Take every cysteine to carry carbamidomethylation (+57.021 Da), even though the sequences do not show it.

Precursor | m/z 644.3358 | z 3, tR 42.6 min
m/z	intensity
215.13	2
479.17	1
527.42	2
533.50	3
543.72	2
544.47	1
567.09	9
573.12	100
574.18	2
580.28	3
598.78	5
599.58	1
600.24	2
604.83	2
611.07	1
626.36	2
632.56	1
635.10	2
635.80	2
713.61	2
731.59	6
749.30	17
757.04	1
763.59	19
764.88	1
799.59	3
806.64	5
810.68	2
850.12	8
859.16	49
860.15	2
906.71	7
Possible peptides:
1. TLPPSREEMTKNQVSLT: high
Calculated mass: 1929.9830 Da
Mass error: +1.3 ppm
Matched intensity: 69%
Bonds covered: 3 of 16
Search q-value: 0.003
Specificity: one end was not made by the enzyme
Residues whose order the peaks leave open: T1-L2, P4-V14, S15-T17
Marked peaks:
- 573.12: y15^3
- 763.59: b7-H2O
- 806.64: b14^2
- 810.68: y14^2
- 850.12: b15^2 or y15-H2O^2
- 859.16: y15^2

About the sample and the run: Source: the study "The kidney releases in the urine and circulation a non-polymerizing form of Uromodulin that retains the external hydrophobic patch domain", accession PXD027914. The sample was prepared from Homo sapiens. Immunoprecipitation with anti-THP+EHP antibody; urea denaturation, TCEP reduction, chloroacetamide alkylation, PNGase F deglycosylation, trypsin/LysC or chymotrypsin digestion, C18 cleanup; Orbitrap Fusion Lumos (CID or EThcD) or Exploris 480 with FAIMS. Digested with chymotrypsin. Precursors were fragmented using CID. Expect fragment mass errors of up to 0.5 m/z.